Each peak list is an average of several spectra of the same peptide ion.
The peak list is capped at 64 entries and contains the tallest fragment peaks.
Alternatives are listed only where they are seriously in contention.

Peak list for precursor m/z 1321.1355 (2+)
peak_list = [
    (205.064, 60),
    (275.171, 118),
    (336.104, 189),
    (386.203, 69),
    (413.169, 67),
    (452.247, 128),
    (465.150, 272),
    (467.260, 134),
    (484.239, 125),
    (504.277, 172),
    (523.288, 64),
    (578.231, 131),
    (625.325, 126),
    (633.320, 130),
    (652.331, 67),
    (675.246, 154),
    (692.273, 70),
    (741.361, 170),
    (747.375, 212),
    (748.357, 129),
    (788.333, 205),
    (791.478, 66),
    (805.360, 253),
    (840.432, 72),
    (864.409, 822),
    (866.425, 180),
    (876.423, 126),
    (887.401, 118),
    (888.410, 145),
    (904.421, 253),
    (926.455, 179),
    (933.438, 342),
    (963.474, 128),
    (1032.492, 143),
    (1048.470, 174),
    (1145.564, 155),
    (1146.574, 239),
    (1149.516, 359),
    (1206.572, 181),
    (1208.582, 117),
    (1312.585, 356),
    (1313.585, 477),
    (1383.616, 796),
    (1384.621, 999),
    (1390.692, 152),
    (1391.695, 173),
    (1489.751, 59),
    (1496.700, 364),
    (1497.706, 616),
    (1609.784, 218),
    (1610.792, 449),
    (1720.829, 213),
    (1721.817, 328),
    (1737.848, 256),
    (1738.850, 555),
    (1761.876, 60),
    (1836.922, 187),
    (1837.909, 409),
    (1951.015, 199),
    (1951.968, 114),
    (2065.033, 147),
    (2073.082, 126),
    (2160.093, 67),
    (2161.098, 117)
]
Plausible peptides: {"M(ox)GMELNLVQLIAYTDWNETQQK": "weak", "MGM(ox)ELNLVQLIAYTDWNETQQK": "weak"}
The peaks do not settle the modification site.
From protein: Glycerophosphodiester phosphodiesterase, periplasmic (glpQ, P09394)
What each peak is (first sequence):
m/z 205.064: b2
m/z 275.171: y2
m/z 336.104: b3
m/z 386.203: y3-17
m/z 465.150: b4
m/z 504.277: y4
m/z 578.231: b5
m/z 633.320: y5
m/z 675.246: b6-17
m/z 692.273: b6
m/z 741.361: b7-64
m/z 788.333: b7-17
m/z 805.360: b7
m/z 840.432: b8-64
m/z 876.423: a8
m/z 887.401: b8-17
m/z 904.421: b8
m/z 933.438: y7
m/z 1032.492: b9
m/z 1048.470: y8
m/z 1145.564: b10
m/z 1149.516: y9
m/z 1312.585: y10
m/z 1313.585: y10 13C
m/z 1383.616: y11
m/z 1384.621: y11 13C
m/z 1496.700: y12
m/z 1497.706: y12 13C
m/z 1609.784: y13
m/z 1720.829: y14-17
m/z 1721.817: y14-17 13C
m/z 1737.848: y14
m/z 1836.922: y15
m/z 1837.909: y15 13C
m/z 2160.093: y18-17
m/z 2161.098: y18-17 13C

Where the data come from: This sample is of Escherichia coli origin. Tandem mass spectra were obtained by HCD.